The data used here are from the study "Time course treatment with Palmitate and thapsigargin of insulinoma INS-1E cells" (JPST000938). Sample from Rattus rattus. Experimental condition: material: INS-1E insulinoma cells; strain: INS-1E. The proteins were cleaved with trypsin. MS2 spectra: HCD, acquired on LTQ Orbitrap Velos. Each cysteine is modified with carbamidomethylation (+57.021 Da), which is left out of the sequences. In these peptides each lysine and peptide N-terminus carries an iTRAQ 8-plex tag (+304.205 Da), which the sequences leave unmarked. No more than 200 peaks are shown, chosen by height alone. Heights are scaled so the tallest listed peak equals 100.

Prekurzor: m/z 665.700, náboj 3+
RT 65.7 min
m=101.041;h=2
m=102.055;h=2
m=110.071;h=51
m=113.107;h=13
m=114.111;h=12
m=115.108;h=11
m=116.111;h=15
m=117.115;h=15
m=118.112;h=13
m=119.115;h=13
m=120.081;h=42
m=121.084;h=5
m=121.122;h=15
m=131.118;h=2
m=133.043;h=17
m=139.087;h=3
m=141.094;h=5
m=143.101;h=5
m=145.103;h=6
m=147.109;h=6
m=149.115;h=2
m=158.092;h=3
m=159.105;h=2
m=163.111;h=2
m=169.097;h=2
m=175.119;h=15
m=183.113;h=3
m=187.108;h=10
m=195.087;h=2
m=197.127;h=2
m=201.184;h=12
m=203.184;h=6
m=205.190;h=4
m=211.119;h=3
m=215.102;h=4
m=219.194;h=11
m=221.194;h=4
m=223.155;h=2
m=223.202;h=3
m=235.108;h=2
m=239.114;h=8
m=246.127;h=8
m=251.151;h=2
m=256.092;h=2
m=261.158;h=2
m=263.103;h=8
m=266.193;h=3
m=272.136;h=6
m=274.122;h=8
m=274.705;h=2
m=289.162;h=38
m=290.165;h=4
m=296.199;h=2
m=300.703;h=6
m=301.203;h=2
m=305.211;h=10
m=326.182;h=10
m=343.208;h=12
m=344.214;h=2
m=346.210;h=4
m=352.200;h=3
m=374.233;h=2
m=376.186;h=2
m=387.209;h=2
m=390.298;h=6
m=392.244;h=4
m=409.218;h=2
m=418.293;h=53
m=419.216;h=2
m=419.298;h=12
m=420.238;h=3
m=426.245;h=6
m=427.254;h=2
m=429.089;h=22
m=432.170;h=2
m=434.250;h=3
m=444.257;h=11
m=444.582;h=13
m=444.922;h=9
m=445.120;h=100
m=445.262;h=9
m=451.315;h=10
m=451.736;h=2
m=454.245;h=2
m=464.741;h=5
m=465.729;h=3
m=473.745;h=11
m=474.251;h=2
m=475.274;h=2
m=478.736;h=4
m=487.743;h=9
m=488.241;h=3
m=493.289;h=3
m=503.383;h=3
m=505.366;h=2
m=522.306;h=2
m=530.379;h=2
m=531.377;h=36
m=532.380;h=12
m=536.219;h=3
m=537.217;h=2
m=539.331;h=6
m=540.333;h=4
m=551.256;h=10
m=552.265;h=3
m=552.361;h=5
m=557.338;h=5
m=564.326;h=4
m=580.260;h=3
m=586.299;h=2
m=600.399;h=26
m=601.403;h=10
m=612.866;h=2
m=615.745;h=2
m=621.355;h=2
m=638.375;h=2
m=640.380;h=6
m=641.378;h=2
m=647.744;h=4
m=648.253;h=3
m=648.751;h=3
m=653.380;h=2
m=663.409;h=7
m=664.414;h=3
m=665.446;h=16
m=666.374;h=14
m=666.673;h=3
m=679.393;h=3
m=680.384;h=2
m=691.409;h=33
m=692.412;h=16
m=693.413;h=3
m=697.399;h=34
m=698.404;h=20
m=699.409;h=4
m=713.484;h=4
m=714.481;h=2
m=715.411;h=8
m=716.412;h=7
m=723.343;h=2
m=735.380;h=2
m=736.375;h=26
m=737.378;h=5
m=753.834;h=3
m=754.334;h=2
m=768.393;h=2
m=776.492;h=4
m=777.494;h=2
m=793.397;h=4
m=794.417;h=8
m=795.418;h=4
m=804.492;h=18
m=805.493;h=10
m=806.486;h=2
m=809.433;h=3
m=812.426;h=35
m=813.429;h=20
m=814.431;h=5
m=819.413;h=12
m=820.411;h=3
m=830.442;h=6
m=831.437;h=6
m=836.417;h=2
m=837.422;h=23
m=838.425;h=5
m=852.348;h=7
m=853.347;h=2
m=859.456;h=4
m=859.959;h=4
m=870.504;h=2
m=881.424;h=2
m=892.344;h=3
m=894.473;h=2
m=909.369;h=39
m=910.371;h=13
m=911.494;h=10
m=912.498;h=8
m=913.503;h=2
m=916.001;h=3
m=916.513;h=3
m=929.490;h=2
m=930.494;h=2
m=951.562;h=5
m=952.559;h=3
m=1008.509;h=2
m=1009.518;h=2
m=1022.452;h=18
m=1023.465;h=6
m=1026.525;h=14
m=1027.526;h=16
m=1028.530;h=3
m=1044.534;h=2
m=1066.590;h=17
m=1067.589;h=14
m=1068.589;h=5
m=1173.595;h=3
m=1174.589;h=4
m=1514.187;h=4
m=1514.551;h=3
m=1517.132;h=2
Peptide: ILCLFDVDGTLTPAR
Probability correct: 0.99
Mods: only the fixed ones; Molecular formula: C82[13C]7H147N22[15N]O26S; Matched intensity: 44%; Backbone bonds with an ion: 12 of 14; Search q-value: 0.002; Precursor neutral mass: 1994.078 Da; Order not fixed by the main ion series: G9-T10, P13-A14
Annotated peaks:
mz,ion
113.107,reporter
114.111,reporter
115.108,reporter
116.111,reporter
117.115,reporter
118.112,reporter
119.115,reporter
121.122,reporter
133.043,C(cam) immonium
158.092,y1-NH3
175.119,y1
305.211,intact tag
326.182,y3-NH3
343.208,y3
344.214,y3 isotope
376.186,internal-LFD
387.209,internal-LCL
390.298,a1
418.293,b1
419.298,b1 isotope
426.245,y4-H2O
427.254,y4-H2O isotope
444.257,y4
503.383,a2
531.377,b2
532.380,b2 isotope
536.219,internal-CLFD
537.217,internal-CLFD isotope
539.331,y5-H2O
540.333,y5-H2O isotope
557.338,y5
640.380,y6-H2O
641.378,y6-H2O isotope
663.409,a3
664.414,a3 isotope
691.409,b3
692.412,b3 isotope
693.413,b3 2nd isotope
697.399,y7-H2O
698.404,y7-H2O isotope
699.409,y7-H2O 2nd isotope
715.411,y7
716.412,y7 isotope
776.492,a4
777.494,a4 isotope
804.492,b4
805.493,b4 isotope
806.486,b4 2nd isotope
812.426,y8-H2O
813.429,y8-H2O isotope
814.431,y8-H2O 2nd isotope
830.442,y8
831.437,y8 isotope
911.494,y9-H2O
912.498,y9-H2O isotope
913.503,y9-H2O 2nd isotope
929.490,y9
930.494,y9 isotope
951.562,b5
952.559,b5 isotope
1026.525,y10-H2O
1027.526,y10-H2O isotope
1028.530,y10-H2O 2nd isotope
1044.534,y10
1066.590,b6
1067.589,b6 isotope
1068.589,b6 2nd isotope
1173.595,y11-H2O
1174.589,y11-NH3